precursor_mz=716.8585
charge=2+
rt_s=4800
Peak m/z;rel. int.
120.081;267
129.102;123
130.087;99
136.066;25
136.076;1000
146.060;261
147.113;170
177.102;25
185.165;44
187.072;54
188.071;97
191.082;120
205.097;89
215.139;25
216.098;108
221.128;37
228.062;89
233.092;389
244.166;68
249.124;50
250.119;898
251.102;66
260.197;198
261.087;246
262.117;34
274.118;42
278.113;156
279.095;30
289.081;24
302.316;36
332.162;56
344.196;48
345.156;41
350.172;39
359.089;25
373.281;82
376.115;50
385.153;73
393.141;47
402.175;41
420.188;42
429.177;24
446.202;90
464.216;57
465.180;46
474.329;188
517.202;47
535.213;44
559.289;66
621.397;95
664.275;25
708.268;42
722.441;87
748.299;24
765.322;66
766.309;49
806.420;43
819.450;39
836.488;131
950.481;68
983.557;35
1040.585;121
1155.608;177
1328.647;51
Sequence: NYDGFNTFTILK
Reliability: near certain, 99%
Mods: none
Precursor error: -0.7 ppm
Bond coverage: 10 of 11
Specificity: one end was not made by the enzyme
Order not fixed by the main ion series: N1-Y2
Peaks accounted for:
mz,ion
136.076,immonium Y
250.119,a2
120.081,immonium F
261.087,b2-NH3
260.197,y2
474.329,y4
1155.608,y10
147.113,y1
278.113,b2
836.488,y7
129.102,y1-H2O
1040.585,y9
216.098,NT internal
130.087,y1-NH3
621.397,y5
205.097,GF internal
722.441,y6
373.281,y3
464.216,NTFT internal
332.162,TFT-H2O internal
376.115,b3-NH3
249.124,TF internal
393.141,b3
420.188,GFNT internal
350.172,TFT internal
221.128,TF-CO internal
983.557,y8
262.117,FN internal
177.102,GF-CO internal
215.139,TI internal

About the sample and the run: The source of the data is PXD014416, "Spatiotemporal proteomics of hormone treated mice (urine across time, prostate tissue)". The sample comes from Mus musculus. Experimental condition: material: urine; treatment: untreated (before hormone pellet); time: 0 weeks. Proteolysis: trypsin. Spectra were recorded on Q Exactive using HCD fragmentation.